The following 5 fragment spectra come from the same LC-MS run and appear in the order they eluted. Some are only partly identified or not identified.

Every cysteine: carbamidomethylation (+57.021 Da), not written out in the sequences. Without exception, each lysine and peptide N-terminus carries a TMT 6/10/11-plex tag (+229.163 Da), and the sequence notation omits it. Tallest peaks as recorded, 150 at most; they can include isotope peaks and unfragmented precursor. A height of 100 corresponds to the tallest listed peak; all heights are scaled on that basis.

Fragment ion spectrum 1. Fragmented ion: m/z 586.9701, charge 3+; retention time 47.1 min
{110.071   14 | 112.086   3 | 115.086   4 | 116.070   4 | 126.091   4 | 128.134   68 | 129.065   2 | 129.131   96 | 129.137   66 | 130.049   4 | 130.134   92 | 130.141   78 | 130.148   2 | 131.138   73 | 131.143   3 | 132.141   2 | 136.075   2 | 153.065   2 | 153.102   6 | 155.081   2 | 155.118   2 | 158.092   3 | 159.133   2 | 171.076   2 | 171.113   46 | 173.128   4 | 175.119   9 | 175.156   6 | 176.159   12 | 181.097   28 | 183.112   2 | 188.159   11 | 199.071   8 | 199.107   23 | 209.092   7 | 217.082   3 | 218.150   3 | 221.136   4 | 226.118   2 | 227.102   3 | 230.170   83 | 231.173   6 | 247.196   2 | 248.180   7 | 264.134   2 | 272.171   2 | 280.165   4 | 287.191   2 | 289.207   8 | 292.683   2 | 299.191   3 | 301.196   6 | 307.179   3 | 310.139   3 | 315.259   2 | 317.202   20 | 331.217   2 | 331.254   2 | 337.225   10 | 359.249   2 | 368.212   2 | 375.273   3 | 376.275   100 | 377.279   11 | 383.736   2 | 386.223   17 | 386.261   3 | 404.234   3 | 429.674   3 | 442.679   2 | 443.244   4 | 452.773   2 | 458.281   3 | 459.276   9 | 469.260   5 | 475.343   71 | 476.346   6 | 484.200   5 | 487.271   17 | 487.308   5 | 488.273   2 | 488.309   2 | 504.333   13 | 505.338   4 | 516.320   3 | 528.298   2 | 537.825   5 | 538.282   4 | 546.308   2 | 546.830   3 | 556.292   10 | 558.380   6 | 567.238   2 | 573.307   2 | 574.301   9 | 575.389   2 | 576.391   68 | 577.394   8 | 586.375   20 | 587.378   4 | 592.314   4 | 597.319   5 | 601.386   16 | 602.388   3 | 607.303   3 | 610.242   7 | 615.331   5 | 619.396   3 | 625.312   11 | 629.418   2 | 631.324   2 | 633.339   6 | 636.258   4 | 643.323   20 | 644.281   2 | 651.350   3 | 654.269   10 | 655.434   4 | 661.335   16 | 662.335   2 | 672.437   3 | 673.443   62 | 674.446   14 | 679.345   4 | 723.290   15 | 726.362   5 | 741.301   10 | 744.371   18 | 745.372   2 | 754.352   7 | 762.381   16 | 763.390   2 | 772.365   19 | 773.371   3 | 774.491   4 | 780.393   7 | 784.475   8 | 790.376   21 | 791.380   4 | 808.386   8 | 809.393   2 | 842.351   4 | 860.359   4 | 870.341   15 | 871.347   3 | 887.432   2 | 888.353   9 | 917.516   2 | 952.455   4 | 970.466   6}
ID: SS(+79.97)TSSEPTPTVK [about even, 45%]; alternatively SST(+79.97)SSEPTPTVK [less likely, 30%]; alternatively SSTS(+79.97)SEPTPTVK [less likely, 10%]; alternatively SSTSS(+79.97)EPTPTVK [less likely, 5%]
Precursor neutral mass: 1757.888 Da
Peak labels (top candidate): y1 376.275 | y2 475.343 | y3 576.391 | y4 673.443 | y4^2+ 337.225 | y5 774.491 | b1 317.202 | b2 484.200 | b6 888.353 | y1-17 359.249 | y3-18 558.380 | y4-18 655.434 | b2-98 386.223 | b3-98 487.271 | b3-18 567.238 | b4-98 574.301 | b4-18 654.269 | b5-98 661.335 | b5-18 741.301 | b6-98 790.376 | b6-18 870.341 | b7-98 887.432 | a1 289.207 | a6 860.359 | internal-PT-28 171.113 | internal-PT-18 181.097 | internal-SE-18 199.071 | internal-PT 199.107 | internal-EP-18 209.092 | internal-SE 217.082 | internal-EP 227.102 | cleaved tag 230.170 | reporter ion 128.134 | reporter ion 129.131 | reporter ion 129.137 | reporter ion 130.134 | reporter ion 130.141 | reporter ion 130.148 | reporter ion 131.138 | reporter ion 131.143 | reporter ion 13C 132.141 | cleaved tag 13C 231.173 | y1 13C 377.279 | y2 13C 476.346 | b3-98 13C 488.273 | y3 13C 577.394 | b5-98 13C 662.335 | y4 13C 674.446 | b6-98 13C 791.380 | b6-18 13C 871.347

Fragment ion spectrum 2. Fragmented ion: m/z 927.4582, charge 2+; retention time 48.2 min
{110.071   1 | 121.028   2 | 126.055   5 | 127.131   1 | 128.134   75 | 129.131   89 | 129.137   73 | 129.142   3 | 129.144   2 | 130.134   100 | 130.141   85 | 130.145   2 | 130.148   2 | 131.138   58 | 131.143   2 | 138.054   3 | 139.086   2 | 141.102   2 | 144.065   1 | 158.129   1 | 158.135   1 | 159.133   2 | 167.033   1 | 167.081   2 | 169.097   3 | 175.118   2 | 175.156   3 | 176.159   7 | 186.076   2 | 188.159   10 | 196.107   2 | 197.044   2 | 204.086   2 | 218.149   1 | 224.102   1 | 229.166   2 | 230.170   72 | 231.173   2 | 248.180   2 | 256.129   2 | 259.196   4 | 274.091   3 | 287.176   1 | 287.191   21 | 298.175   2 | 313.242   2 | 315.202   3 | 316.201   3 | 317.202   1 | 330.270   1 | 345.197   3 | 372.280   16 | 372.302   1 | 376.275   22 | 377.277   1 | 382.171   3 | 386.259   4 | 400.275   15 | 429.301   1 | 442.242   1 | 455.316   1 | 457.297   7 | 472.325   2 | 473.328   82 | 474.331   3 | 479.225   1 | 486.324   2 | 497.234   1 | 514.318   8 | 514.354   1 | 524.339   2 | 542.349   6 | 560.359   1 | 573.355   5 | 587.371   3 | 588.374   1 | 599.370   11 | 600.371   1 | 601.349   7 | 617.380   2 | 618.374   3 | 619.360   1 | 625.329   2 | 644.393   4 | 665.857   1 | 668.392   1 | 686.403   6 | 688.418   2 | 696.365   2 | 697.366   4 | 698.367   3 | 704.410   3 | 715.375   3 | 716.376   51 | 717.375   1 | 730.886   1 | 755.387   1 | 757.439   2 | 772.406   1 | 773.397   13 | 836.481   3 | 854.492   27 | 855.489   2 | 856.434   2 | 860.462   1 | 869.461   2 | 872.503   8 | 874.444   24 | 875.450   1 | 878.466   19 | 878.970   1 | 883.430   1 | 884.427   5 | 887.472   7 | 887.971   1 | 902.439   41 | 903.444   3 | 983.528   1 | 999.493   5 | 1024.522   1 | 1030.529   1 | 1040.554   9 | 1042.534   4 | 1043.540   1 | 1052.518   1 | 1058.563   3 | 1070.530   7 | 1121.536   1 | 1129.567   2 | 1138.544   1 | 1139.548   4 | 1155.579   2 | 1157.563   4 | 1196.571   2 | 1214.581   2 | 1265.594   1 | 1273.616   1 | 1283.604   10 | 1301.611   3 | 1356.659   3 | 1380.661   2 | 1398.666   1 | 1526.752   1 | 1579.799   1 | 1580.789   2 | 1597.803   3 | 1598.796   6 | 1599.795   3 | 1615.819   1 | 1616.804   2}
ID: GLGGSDGEPASGS(+79.97)PK [almost certain, 98%]
Precursor neutral mass: 1852.902 Da
Peak labels: y1 376.275 | y2 473.328 | b1 287.191 | b2 400.275 | b3 457.297 | b4 514.318 | b5 601.349 | b6 716.376 | b7 773.397 | b8 902.439 | b9 999.493 | b10 1070.530 | b11 1157.563 | b12 1214.581 | y2-18 455.316 | y3-98 542.349 | y4-98 599.370 | y5-98 686.403 | y6-98 757.439 | y7-98 854.492 | y8-98 983.528 | y9-98 1040.554 | y10-98 1155.579 | y13-98 1356.659 | b7-18 755.387 | b8-18 884.427 | b10-18 1052.518 | b11-18 1139.548 | b12-18 1196.571 | b13-98 1283.604 | b14-98 1380.661 | a1 259.196 | a2 372.280 | a3 429.301 | a4 486.324 | a5 573.355 | a8 874.444 | a10 1042.534 | a11 1129.567 | parent-98^2+ 878.466 | internal-PA-28 141.102 | internal-PA 169.097 | internal-PAS 256.129 | cleaved tag 230.170 | reporter ion 127.131 | reporter ion 128.134 | reporter ion 129.131 | reporter ion 129.137 | reporter ion 129.142 | reporter ion 129.144 | reporter ion 130.134 | reporter ion 130.141 | reporter ion 130.145 | reporter ion 130.148 | reporter ion 131.138 | reporter ion 131.143 | cleaved tag 13C 231.173 | y1 13C 377.277 | y2 13C 474.331 | y4-98 13C 600.371 | b6 13C 717.375 | y7-98 13C 855.489 | a8 13C 875.450 | parent-98^2+ 13C 878.970 | b8 13C 903.444 | a10 13C 1043.540

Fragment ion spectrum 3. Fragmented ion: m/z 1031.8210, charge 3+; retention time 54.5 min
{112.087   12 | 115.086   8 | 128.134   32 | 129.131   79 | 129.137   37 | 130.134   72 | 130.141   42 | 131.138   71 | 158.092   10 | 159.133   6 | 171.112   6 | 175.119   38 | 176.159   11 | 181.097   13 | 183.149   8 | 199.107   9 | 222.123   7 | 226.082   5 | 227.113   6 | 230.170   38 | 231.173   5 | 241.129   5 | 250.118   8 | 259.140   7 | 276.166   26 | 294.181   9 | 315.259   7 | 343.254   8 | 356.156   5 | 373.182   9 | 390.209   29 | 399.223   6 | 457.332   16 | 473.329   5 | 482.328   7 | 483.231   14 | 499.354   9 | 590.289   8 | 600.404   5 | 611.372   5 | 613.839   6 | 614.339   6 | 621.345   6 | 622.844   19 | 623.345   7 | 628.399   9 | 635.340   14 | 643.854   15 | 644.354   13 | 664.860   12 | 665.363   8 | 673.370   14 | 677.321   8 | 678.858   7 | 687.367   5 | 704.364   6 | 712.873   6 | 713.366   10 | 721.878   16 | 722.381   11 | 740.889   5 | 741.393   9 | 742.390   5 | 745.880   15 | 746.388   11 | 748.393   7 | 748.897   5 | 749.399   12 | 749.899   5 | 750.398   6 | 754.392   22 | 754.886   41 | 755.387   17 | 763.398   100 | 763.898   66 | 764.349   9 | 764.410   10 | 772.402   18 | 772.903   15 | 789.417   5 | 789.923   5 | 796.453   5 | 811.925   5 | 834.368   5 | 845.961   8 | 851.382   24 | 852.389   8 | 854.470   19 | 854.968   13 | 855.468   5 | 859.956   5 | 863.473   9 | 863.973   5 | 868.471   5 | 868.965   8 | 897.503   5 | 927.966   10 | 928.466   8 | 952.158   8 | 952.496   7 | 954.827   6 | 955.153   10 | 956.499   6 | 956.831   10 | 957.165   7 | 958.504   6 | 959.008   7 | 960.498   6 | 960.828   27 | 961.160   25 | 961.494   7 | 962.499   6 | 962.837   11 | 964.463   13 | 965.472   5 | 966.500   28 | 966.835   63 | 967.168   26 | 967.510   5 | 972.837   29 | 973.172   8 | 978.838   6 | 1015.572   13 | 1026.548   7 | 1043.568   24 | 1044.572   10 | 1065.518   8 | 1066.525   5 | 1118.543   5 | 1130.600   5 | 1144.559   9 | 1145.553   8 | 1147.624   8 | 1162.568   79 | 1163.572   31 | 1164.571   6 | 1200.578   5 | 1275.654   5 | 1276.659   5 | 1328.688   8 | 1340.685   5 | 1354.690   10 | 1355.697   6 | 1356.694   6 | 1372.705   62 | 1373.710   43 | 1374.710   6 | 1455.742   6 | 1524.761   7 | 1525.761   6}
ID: LREQGTESRSS(+79.97)T(+79.97)PLPTISSSAENTR [highly likely, 95%]
Precursor neutral mass: 3092.441 Da
Peak labels: y1 175.119 | y2 276.166 | y3 390.209 | y5 590.289 | y6 677.321 | y7 764.349 | y8 851.382 | y9 964.463 | y10 1065.518 | y11 1162.568 | y12 1275.654 | y13 1372.705 | b1 343.254 | b2 499.354 | b3 628.399 | b7 1043.568 | b8 1130.600 | b9^2+ 643.854 | b10^2+ 687.367 | y1-17 158.092 | y2-17 259.140 | y3-17 373.182 | y11-18 1144.559 | y13-18 1354.690 | y14-98 1455.742 | b2-17 482.328 | b3-17 611.372 | b5-17 796.453 | b6-17 897.503 | b7-17 1026.548 | b9-17^2+ 635.340 | b10-17^2+ 678.858 | b11-98^2+ 721.878 | a1 315.259 | a3 600.404 | a7 1015.572 | internal-PTIS 399.223 | R-17 immonium 112.087 | cleaved tag 230.170 | reporter ion 128.134 | reporter ion 129.131 | reporter ion 129.137 | reporter ion 130.134 | reporter ion 130.141 | reporter ion 131.138 | cleaved tag 13C 231.173 | b9^2+ 13C 644.354 | b11-98^2+ 13C 722.381 | y8 13C 852.389 | y9 13C 965.472 | b7 13C 1044.572 | y10 13C 1066.525 | y11-18 13C 1145.553 | y11 13C 1163.572 | y11 13C2 1164.571 | y12 13C 1276.659 | y13-18 13C 1355.697 | y13-18 13C2 1356.694 | y13 13C 1373.710 | y13 13C2 1374.710

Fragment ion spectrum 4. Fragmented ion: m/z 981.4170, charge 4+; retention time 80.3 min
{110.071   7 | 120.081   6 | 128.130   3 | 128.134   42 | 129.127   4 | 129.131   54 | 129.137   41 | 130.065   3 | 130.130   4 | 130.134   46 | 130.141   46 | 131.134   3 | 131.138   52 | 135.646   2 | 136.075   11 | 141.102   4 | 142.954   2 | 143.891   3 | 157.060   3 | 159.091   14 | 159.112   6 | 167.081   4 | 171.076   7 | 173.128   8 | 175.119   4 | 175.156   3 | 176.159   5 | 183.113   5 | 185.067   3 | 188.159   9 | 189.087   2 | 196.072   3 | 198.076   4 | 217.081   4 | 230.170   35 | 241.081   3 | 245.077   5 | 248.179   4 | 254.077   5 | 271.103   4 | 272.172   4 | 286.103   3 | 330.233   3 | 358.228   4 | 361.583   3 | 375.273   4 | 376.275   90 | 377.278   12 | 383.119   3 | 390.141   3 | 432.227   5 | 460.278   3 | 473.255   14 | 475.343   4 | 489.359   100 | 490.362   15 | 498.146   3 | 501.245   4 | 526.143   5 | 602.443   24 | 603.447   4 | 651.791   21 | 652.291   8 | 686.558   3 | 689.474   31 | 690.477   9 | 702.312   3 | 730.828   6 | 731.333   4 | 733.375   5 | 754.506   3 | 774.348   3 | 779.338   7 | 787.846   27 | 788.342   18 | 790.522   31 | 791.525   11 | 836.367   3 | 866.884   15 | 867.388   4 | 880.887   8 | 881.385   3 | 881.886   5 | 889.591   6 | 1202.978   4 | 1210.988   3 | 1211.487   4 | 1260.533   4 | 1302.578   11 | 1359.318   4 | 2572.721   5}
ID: QDRENEEGDTGNWYSSDEDEGGS(+79.97)S(+79.97)VTSILK [less likely, 15%]; alternatively QDRENEEGDTGNWYS(+79.97)S(+79.97)DEDEGGSSVTSILK [less likely, 10%]; alternatively QDRENEEGDTGNWYSS(+79.97)DEDEGGSS(+79.97)VTSILK [less likely, 10%]; alternatively QDRENEEGDTGNWYS(+79.97)SDEDEGGSS(+79.97)VTSILK [less likely, 10%]; alternatively another sequence or form [about even, 55%]
Precursor neutral mass: 3921.639 Da
Peak labels (top candidate): y1 376.275 | y2 489.359 | y3 602.443 | y4 689.474 | y5 790.522 | y6 889.591 | y20^2+ 1260.533 | b1 358.228 | b2 473.255 | b6^2+ 501.245 | b9 1302.578 | b9^2+ 651.791 | b10^2+ 702.312 | b11^2+ 730.828 | b12^2+ 787.846 | b13^2+ 880.887 | b12-17^2+ 779.338 | a1 330.233 | internal-TS-18 171.076 | internal-TS 189.087 | internal-DT 217.081 | internal-DE 245.077 | Y immonium 136.075 | W immonium 159.091 | cleaved tag 230.170 | reporter ion 128.130 | reporter ion 128.134 | reporter ion 129.127 | reporter ion 129.131 | reporter ion 129.137 | reporter ion 130.130 | reporter ion 130.134 | reporter ion 130.141 | reporter ion 131.134 | reporter ion 131.138 | y1 13C 377.278 | y2 13C 490.362 | y3 13C 603.447 | b9^2+ 13C 652.291 | y4 13C 690.477 | b11^2+ 13C 731.333 | b12^2+ 13C 788.342 | y5 13C 791.525 | b13^2+ 13C 881.385 | b13^2+ 13C2 881.886

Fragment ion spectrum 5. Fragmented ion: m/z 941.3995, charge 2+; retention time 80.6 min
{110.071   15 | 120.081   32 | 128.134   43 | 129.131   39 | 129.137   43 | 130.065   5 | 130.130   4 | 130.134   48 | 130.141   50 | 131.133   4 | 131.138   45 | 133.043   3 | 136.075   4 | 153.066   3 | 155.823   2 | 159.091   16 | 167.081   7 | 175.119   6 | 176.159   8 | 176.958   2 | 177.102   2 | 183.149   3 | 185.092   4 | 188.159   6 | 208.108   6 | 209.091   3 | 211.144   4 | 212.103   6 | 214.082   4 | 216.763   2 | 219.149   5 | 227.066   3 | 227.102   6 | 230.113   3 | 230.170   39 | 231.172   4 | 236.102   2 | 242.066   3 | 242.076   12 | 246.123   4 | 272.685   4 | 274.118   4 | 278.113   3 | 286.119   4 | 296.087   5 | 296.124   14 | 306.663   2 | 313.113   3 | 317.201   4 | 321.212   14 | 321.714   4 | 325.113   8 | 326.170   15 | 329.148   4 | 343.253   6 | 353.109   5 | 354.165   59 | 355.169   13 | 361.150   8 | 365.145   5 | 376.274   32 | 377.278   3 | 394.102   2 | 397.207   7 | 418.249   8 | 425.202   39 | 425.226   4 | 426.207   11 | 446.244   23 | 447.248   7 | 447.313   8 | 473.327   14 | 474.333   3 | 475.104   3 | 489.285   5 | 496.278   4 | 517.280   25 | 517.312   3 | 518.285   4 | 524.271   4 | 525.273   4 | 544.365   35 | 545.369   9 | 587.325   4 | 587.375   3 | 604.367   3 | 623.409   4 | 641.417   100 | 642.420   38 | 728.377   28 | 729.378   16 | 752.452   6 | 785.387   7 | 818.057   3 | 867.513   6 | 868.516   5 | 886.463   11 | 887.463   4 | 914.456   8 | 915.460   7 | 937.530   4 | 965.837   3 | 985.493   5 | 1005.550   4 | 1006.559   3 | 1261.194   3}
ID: SEAPNWATQDSGFY(+79.97) [about even, 55%]; alternatively SEAPNWATQDS(+79.97)GFY [less likely, 20%]; alternatively SEAPNWAT(+79.97)QDSGFY [less likely, 15%]
Precursor neutral mass: 1880.784 Da
Peak labels (top candidate): b1 317.201 | b2 446.244 | b3 517.280 | b5 728.377 | b6 914.456 | b7 985.493 | a2 418.249 | a3 489.285 | a6 886.463 | F immonium 120.081 | Y immonium 136.075 | W immonium 159.091 | cleaved tag 230.170 | reporter ion 128.134 | reporter ion 129.131 | reporter ion 129.137 | reporter ion 130.130 | reporter ion 130.134 | reporter ion 130.141 | reporter ion 131.133 | reporter ion 131.138 | cleaved tag 13C 231.172 | b2 13C 447.248 | b3 13C 518.285 | b5 13C 729.378 | a6 13C 887.463 | b6 13C 915.460

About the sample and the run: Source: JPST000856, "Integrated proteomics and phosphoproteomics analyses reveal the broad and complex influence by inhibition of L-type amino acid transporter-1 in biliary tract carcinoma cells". The sample comes from Homo sapiens. Four biliary tract cancer cell lines were treated with the LAT1-specific inhibitor JPH203 to examine changes in protein expression and phosphorylation signalling. Treated and control samples of each cell line were labelled with tandem mass tags and analysed as whole proteome and as IMAC-enriched phosphoproteome, each labelled set split into several fractions. Sample conditions: strain: KKU-100; material: biliary tract cancer cells; extract: IMAC phosphopeptide enrichment. Proteins were proteolysed with trypsin. Acquired on Q Exactive.